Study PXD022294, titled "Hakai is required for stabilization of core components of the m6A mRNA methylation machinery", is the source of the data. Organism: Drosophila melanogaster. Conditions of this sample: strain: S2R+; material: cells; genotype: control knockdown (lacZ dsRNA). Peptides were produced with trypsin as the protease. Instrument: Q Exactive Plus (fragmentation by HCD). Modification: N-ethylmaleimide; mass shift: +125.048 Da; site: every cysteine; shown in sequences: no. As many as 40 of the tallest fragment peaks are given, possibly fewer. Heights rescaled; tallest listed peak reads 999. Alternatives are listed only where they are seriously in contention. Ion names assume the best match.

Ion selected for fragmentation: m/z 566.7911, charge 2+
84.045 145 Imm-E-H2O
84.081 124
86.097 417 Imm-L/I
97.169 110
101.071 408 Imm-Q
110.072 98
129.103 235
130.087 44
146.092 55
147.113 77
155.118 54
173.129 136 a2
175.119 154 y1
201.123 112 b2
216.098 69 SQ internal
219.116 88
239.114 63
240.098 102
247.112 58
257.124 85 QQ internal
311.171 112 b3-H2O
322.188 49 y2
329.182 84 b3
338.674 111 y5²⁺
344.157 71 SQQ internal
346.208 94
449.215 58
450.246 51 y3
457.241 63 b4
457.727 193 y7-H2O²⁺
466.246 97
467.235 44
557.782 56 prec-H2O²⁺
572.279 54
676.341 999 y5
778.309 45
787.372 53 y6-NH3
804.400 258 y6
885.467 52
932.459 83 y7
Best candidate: LSQQPEQFR, near certain
Modifications: none | Elemental formula: C49H77N15O16 | Error: +0.3 ppm | Matched intensity: 70% | Bond coverage: 6 of 8 | Source protein: Rho GTPase activating protein at 15B, isoform C (RhoGAP15B, Q9VX92) | Location: 454-462 | Precursor neutral mass: 1131.568 Da